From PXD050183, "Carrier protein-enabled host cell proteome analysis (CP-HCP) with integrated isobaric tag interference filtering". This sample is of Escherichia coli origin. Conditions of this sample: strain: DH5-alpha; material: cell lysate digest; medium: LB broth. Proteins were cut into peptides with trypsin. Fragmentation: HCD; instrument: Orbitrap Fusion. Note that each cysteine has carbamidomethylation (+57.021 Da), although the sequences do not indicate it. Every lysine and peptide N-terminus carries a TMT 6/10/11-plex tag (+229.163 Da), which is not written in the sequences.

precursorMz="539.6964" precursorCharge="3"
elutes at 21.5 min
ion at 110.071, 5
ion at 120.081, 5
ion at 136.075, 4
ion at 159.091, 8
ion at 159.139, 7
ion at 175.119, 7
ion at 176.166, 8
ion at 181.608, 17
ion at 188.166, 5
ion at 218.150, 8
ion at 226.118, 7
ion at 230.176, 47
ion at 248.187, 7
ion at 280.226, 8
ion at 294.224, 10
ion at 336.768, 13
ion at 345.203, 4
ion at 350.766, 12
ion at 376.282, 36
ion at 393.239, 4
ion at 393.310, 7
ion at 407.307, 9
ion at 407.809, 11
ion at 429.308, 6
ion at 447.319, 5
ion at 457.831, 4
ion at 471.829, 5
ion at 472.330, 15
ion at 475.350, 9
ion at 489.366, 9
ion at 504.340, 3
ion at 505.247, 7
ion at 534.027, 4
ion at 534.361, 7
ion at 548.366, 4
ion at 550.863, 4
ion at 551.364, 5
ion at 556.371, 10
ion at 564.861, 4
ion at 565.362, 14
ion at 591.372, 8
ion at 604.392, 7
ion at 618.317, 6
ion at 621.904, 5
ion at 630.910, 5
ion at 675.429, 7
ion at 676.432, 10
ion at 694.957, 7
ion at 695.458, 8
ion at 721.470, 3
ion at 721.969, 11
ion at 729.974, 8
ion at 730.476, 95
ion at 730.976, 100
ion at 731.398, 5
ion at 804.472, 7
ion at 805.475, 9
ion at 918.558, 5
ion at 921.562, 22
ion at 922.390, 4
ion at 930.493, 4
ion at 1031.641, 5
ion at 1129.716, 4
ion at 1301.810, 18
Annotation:
294.224	b1²⁺
350.766	b2²⁺
376.282	y1
407.307	b3²⁺
471.829	b4²⁺
472.330	y2-NH3
489.366	y2
534.027	parent-NH3³⁺
564.861	b6²⁺
675.429	y4
804.472	y5
Top candidate: KLLEGELK, high, 90%
Modifications: only the fixed ones | Chemical formula: C66[13C]12H136N13[15N]3O19 | Matched intensity: 16% | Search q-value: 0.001 | Protein match: Aldehyde dehydrogenase B (aldB, P37685) | Position in protein: 379-386 | Species: Escherichia coli | Neutral mass: 1616.067 Da